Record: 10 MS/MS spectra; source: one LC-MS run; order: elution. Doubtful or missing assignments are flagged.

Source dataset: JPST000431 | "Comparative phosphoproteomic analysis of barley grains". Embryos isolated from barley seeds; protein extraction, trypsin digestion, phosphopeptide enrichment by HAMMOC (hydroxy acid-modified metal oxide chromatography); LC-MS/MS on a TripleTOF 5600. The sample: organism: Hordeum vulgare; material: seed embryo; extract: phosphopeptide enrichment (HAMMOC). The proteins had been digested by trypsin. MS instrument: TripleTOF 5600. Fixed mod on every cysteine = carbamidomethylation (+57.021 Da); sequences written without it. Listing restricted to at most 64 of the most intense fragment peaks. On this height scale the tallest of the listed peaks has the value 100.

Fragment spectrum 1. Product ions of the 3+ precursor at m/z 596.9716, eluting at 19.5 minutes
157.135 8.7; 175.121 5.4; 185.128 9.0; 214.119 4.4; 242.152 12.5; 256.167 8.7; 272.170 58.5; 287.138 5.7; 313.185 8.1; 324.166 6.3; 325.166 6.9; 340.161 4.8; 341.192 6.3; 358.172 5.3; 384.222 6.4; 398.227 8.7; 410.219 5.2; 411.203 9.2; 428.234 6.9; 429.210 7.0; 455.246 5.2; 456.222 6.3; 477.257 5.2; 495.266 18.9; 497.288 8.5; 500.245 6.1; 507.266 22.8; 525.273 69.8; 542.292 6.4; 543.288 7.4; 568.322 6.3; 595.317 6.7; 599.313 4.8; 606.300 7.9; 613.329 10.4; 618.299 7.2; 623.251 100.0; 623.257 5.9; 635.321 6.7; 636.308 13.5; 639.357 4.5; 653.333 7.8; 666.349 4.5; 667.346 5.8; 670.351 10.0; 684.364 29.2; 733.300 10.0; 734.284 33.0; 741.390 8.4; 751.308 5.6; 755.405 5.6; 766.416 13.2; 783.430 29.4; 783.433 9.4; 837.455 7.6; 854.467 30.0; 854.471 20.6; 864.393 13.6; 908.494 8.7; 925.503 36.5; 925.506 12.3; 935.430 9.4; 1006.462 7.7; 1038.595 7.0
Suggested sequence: LAASQAAAVAAIQPSS[Phospho]PR
Probability correct: 98%
Other possibilities: none in contention
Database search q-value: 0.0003; Stretches of unproven order: L1-A2, S4-A6, P14-S16
Matched peaks: a2 157.135 | y1 175.121 | b2 185.128 | int(AAA) 214.119 | b3 256.167 | y2 272.170 | int(AIQ) 313.185 | y3-H3PO4 341.192 | int(AASQ) 358.172 | int(AAIQ) 384.222 | b6-NH3 525.273 | b6 542.292 | b7-H2O 595.317 | b7 613.329 | y5 623.257 | y6-H3PO4 653.333 | b8-H2O 666.349 | b8-NH3 667.346 | b8 684.364 | y6-H2O 733.300 | y6-NH3 734.284 | y6 751.308 | b9-NH3 766.416 | b9 783.433 | b10-NH3 837.455 | b10 854.471 | y7 864.393 | b11-NH3 908.494 | b11 925.506 | y8 935.430 | y9 1006.462 | b12 1038.595

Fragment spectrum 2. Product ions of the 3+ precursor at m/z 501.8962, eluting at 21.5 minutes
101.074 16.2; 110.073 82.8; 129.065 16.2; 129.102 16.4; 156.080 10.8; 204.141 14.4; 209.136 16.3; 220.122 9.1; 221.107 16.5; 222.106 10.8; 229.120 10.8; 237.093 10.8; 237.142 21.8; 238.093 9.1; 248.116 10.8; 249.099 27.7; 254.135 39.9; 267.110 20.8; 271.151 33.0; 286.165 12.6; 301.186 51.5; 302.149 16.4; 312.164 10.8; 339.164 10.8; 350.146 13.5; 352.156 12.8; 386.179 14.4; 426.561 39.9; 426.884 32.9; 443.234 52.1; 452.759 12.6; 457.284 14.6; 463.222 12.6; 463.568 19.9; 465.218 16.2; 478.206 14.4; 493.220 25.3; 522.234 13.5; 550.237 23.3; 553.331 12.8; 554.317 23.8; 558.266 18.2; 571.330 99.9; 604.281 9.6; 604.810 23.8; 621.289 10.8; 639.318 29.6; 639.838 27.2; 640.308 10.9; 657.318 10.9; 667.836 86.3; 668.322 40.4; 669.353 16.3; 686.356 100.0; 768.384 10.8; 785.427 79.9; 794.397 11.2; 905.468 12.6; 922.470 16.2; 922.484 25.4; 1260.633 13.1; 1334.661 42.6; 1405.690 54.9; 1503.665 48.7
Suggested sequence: AGS[Phospho]GTQHVDNRPGK
Probability correct: 98%
Other possibilities: none in contention
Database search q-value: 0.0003; Stretches of unproven order: A1-G2, G4-Q6, P12-K14
Matched peaks: immonium H 110.073 | b2 129.065 | y1-H2O 129.102 | int(NR) 271.151 | y5^2 286.165 | y3 301.186 | int(DNR) 386.179 | y4 457.284 | y5 571.330 | y11^2 604.810 | y12-H3PO4^2 639.318 | y13-H3PO4^2 667.836 | y6 686.356 | y7 785.427 | y8-NH3 905.468 | y8 922.484 | y13-H3PO4 1334.661 | parent 1503.665

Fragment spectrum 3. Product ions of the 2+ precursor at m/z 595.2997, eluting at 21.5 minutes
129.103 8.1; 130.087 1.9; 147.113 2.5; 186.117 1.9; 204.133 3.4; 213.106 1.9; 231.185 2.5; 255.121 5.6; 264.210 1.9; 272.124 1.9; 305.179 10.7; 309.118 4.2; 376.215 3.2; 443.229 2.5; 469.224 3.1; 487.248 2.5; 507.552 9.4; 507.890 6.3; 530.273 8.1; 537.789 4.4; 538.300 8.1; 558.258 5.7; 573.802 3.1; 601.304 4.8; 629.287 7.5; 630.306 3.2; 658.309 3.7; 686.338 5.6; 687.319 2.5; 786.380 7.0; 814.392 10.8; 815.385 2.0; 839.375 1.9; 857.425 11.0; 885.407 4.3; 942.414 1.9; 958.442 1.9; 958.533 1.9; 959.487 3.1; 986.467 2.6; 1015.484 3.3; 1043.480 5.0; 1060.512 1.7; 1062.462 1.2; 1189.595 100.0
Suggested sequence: DRASGAAGQATGK
Probability correct: 99%
Other possibilities: none in contention
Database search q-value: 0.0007; Stretches of unproven order: R2-A6, G8-Q9
Matched peaks: y1-H2O 129.103 | y1-NH3 130.087 | y1 147.113 | y2 204.133 | y3 305.179 | y4 376.215 | b5-H2O 469.224 | y5-NH3 487.248 | y12^2 537.789 | b6 558.258 | a7 601.304 | b7 629.287 | y8-NH3 686.338 | a9 786.380 | b9 814.392 | b10 885.407 | b11 986.467 | a12 1015.484 | b12 1043.480

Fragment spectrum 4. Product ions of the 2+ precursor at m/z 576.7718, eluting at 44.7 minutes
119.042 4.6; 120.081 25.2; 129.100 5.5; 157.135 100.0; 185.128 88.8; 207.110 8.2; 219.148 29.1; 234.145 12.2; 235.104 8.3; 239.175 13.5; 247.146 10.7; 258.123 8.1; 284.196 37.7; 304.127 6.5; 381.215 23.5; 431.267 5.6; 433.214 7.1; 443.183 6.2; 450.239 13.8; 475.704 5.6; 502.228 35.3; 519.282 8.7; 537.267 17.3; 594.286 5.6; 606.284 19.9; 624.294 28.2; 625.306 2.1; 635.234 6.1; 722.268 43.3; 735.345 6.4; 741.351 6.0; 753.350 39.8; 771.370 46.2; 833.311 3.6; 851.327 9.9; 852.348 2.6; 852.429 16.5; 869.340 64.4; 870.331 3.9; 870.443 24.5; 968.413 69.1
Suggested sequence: ALVFSSS[Phospho]FSK
Probability correct: 85%
Other possibilities: ALVFSS[Phospho]SFSK (10%)
The doubt is over which residue is modified.
Stretches of unproven order: A1-L2, S6-S7, S9-K10
Matched peaks (first sequence): immonium F 120.081 | a2 157.135 | b2 185.128 | int(VF-CO) 219.148 | y2 234.145 | int(VF) 247.146 | b3 284.196 | y3 381.215 | b4 431.267 | y4-H3PO4 450.239 | y8-H2O^2 475.704 | y5-H3PO4 537.267 | y6-H3PO4 624.294 | y5 635.234 | y6 722.268 | y7-H3PO4 771.370 | y7-H2O 851.327 | y7 869.340 | y8-H3PO4 870.443 | y8 968.413

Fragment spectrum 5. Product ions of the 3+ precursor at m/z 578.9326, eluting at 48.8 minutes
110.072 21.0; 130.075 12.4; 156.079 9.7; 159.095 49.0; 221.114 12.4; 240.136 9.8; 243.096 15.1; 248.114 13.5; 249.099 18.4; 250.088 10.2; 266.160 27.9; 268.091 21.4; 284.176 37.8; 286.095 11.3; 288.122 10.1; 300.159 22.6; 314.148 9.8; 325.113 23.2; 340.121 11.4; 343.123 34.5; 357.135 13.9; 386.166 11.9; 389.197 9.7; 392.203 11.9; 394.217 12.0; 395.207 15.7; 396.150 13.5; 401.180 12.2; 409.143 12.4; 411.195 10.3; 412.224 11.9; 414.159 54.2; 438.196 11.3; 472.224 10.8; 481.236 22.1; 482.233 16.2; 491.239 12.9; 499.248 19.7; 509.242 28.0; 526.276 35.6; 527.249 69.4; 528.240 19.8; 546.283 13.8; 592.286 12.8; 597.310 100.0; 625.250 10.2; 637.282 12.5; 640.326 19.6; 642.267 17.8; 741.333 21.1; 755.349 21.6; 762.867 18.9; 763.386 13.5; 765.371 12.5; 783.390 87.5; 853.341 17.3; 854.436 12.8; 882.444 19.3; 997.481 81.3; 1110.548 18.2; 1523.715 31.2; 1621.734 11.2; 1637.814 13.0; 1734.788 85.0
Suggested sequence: IGS[Phospho]TDAIDVWANQHK
Probability correct: 85%
Other possibilities: IGST[Phospho]DAIDVWANQHK (15%)
The doubt is over which residue is modified.
Stretches of unproven order: I1-A6, H14-K15
Matched peaks (first sequence): immonium H 110.072 | b3-H3PO4 240.136 | y2-H2O 266.160 | y2 284.176 | int(ANQ) 314.148 | y6^2 392.203 | y3-H2O 394.217 | y3-NH3 395.207 | int(DVW) 401.180 | y3 412.224 | y8^2 499.248 | y4-NH3 509.242 | y4 526.276 | b6-H3PO4 527.249 | parent-H3PO4^3 546.283 | y5 597.310 | b7-H3PO4 640.326 | b8-H3PO4 755.349 | y6 783.390 | b8 853.341 | b9-H3PO4 854.436 | y7 882.444 | y8 997.481 | y9 1110.548 | y14-H3PO4 1523.715 | parent 1734.788

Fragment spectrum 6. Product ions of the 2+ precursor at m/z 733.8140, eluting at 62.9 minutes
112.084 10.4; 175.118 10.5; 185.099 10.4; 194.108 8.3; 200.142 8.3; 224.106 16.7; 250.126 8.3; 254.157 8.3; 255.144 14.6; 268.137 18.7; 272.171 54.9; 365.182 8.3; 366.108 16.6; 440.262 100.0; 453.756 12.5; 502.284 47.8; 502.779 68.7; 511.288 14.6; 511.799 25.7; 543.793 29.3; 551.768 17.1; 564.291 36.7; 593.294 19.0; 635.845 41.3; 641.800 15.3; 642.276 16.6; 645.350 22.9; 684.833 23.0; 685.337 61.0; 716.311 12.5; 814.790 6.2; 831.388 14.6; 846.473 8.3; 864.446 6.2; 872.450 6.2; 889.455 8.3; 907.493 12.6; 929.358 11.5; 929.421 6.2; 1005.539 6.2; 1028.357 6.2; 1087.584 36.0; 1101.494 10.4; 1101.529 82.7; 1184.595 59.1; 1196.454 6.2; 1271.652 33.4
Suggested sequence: S[Phospho]PTPPGSRS[Phospho]PAPR
Probability correct: 35%
Other possibilities: S[Phospho]PTPPGS[Phospho]RSPAPR (35%); SPT[Phospho]PPGS[Phospho]RSPAPR (10%); SPT[Phospho]PPGSRS[Phospho]PAPR (5%)
The doubt is over which residue is modified.
Matched peaks (first sequence): y1 175.118 | y2-NH3 255.144 | y2 272.171 | b4-H3PO4 365.182 | b3 366.108 | y4 440.262 | y9-H3PO4^2 453.756 | y10-H3PO4^2 502.284 | y12-NH3^2 641.800 | parent-H3PO4^2 684.833 | y10 1101.529

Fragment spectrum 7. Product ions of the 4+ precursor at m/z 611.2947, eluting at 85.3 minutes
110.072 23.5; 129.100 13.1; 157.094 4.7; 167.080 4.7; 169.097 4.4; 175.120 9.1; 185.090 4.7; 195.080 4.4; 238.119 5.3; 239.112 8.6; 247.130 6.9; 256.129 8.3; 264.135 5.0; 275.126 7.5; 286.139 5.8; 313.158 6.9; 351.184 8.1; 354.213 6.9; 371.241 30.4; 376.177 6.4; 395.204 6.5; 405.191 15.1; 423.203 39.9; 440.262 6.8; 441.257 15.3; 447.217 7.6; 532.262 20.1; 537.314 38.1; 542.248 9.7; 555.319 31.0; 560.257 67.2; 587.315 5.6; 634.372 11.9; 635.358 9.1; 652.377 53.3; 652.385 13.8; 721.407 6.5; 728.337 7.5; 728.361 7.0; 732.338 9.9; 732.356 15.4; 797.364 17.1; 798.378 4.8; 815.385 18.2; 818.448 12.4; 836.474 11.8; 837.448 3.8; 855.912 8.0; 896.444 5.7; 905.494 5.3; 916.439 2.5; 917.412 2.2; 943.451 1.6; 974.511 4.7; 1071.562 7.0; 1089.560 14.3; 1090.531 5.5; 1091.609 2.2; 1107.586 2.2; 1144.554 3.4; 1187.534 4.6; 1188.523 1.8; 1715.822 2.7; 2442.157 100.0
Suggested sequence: [Acetyl]-AATHHPASPTGGKPSSPS[Phospho]PPSPVR
Probability correct: 80%
Other possibilities: [Acetyl]-AATHHPASPTGGKPSSPSPPS[Phospho]PVR (10%); [Acetyl]-AATHHPASPTGGKPSS[Phospho]PSPPSPVR (5%)
The doubt is over which residue is modified.
Matched peaks (first sequence): immonium H 110.072 | b2-H2O 167.080 | int(PA) 169.097 | y1 175.120 | b2 185.090 | int(PAS-H2O) 238.119 | int(TH) 239.112 | int(HH-CO) 247.130 | int(PAS) 256.129 | int(HH) 275.126 | b3 286.139 | y3-NH3 354.213 | y3 371.241 | a4 395.204 | b4-H2O 405.191 | b4 423.203 | y4-H2O 440.262 | a5 532.262 | y5-H2O 537.314 | b5-H2O 542.248 | y5 555.319 | b5 560.257 | y6-H2O 634.372 | y6-NH3 635.358 | y6 652.377 | y7-H3PO4 721.407 | b7 728.337 | b8-H2O 797.364 | b8 815.385 | y8-H3PO4 818.448 | y9-H3PO4 905.494 | y8 916.439 | y11-H3PO4 1089.560 | y11 1187.534 | parent 2442.157

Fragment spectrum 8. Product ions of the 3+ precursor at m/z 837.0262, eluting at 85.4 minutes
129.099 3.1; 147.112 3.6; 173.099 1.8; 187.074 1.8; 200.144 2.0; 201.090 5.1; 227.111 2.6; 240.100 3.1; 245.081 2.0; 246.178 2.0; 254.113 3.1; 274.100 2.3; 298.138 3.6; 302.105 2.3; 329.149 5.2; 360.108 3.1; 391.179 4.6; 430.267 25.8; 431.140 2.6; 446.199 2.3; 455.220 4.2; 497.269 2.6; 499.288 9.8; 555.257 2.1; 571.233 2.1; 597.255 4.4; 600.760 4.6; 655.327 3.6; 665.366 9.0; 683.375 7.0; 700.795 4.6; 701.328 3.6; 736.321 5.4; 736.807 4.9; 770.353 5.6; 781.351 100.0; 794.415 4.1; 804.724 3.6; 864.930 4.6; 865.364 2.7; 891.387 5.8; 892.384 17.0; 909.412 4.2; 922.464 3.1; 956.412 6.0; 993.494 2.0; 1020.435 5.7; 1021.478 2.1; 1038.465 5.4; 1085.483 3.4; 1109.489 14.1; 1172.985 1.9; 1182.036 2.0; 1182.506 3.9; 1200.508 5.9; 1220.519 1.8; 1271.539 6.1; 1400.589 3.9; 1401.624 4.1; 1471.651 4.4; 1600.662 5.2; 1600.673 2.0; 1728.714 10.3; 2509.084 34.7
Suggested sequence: KAPEASADADEDAEAEQPSS[Phospho]PSVK
Probability correct: 98%
Other possibilities: none in contention
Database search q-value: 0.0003; Stretches of unproven order: K1-A5, S6-D8, A9-E11, P18-S19, P21-S22
Matched peaks: y1 147.112 | y2 246.178 | int(APE) 298.138 | y7^2 391.179 | y4 430.267 | int(DADE) 431.140 | y8-H2O^2 446.199 | b5 497.269 | y5-H3PO4 499.288 | y10^2 555.257 | int(PEASAD) 571.233 | y5 597.255 | b12^2 600.760 | y7-H3PO4 683.375 | b14^2 700.795 | b15^2 736.321 | b8 770.353 | y7 781.351 | y8-H2O 891.387 | y8-NH3 892.384 | y8 909.412 | y9-H2O 1020.435 | y9 1038.465 | b11 1085.483 | y10 1109.489 | b23-H2O^2 1172.985 | b12-H2O 1182.506 | b12 1200.508 | y11-H2O 1220.519 | b13 1271.539 | b14 1400.589 | b16 1600.662 | b17 1728.714

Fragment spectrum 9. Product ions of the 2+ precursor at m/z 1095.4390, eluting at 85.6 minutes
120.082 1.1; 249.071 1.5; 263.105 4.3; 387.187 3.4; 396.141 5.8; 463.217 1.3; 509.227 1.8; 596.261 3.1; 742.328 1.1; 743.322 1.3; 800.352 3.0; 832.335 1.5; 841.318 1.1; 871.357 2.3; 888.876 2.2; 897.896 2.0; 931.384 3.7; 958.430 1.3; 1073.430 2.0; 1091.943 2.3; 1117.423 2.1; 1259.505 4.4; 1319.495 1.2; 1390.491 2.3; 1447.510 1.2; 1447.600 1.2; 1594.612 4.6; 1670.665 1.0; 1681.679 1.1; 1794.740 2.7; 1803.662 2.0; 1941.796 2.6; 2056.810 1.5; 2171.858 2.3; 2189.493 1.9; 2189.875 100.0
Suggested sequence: KEEPEEESDGEMGFSLFDD
Probability correct: 99%
Other possibilities: none in contention
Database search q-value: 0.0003; Stretches of unproven order: K1-E3, P4-E6, S8-D9, G10-E11
Matched peaks: immonium F 120.082 | y2 249.071 | b3 387.187 | y3 396.141 | int(SLFD) 463.217 | y4 509.227 | y5 596.261 | b6 742.328 | y6 743.322 | y7 800.352 | b15-H2O^2 832.335 | b15^2 841.318 | b7 871.357 | b16-H2O^2 888.876 | y8 931.384 | b9 1073.430 | b11 1259.505 | y12 1319.495 | b14 1594.612 | b15 1681.679 | b16 1794.740 | y16 1803.662 | b17 1941.796 | b18 2056.810 | parent 2189.875

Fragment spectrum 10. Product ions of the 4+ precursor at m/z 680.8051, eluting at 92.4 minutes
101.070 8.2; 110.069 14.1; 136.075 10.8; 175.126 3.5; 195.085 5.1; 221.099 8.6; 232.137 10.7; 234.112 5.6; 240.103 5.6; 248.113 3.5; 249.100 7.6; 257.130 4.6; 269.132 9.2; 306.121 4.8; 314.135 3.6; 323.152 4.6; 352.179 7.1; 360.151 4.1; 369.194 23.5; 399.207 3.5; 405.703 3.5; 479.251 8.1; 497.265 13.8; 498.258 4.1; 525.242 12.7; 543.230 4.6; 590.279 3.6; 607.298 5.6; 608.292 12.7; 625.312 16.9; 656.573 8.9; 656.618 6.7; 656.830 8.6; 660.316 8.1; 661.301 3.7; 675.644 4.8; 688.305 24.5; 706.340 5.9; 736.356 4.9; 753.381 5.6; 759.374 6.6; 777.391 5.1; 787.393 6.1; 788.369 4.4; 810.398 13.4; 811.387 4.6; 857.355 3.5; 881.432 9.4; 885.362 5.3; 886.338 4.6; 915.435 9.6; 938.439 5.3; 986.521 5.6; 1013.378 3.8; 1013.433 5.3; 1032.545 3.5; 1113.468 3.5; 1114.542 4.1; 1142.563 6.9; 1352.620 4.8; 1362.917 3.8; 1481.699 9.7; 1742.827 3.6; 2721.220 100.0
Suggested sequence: [Acetyl]-AERGS[Phospho]YVQVQHGGQYGAGQQQHGR
Probability correct: 99%
Other possibilities: none in contention
Stretches of unproven order: A1-R3, G4-V7, Q8-Y15, G23-R24
Matched peaks: immonium Q 101.070 | immonium H 110.069 | immonium Y 136.075 | y2 232.137 | y3-NH3 352.179 | y3 369.194 | b3 399.207 | y7^2 405.703 | y4-H2O 479.251 | y4 497.265 | b5-H3PO4 525.242 | y5-NH3 608.292 | y5 625.312 | b18^3 656.618 | b6-H3PO4 688.305 | y6-NH3 736.356 | y6 753.381 | y7 810.398 | a7 857.355 | y8 881.432 | b7 885.362 | b8-H3PO4 915.435 | y9 938.439 | b10-H3PO4 1142.563